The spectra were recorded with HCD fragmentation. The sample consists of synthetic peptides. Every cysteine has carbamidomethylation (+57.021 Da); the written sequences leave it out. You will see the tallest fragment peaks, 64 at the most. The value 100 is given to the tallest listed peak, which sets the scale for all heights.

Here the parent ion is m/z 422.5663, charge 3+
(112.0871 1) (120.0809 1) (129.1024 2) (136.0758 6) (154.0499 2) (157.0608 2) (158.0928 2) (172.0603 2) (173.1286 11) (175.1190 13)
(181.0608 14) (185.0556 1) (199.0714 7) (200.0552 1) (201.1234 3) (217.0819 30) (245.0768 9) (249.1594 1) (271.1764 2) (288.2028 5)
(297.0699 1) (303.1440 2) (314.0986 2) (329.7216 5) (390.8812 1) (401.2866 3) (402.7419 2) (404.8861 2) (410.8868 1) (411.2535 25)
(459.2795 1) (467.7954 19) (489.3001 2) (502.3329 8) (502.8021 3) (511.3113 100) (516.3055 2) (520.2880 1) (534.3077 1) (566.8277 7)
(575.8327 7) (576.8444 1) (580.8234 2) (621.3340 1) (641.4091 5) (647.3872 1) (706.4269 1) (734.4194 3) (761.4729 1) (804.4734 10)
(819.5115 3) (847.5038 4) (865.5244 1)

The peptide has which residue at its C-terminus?
Residue: arginine (R).

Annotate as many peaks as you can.
175.12 = y1 +R | 288.20 = y2 +L | 401.29 = y3 +I | 502.33 = y4 +T | 329.72 = y5^2 +R | 411.25 = y6^2 +Y | 467.80 = y7^2 +L | 511.31 = y8^2 +S | 575.83 = y9^2 +E | 245.08 = b2 +DE | 158.09 = y1-NH3 | 271.18 = y2-NH3 | 641.41 = y5-NH3 | 804.47 = y6-NH3 | 402.74 = y6-NH3^2 | 459.28 = y7-NH3^2 | 502.80 = y8-NH3^2 | 566.83 = y9-H2O^2 | 314.10 = b3-H2O | 217.08 = a2 | 173.13 = internal-SL-CO | 201.12 = internal-SL | 520.29 = internal-SLYR | 112.09 = imm R-NH3 | 136.08 = imm Y

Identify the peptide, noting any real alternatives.
DESLYRTILR
Confidence: 99%

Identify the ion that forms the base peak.
Identity of m/z 511.3113: y8^2 - the last 8 residues (SLYRTILR), charge 2+.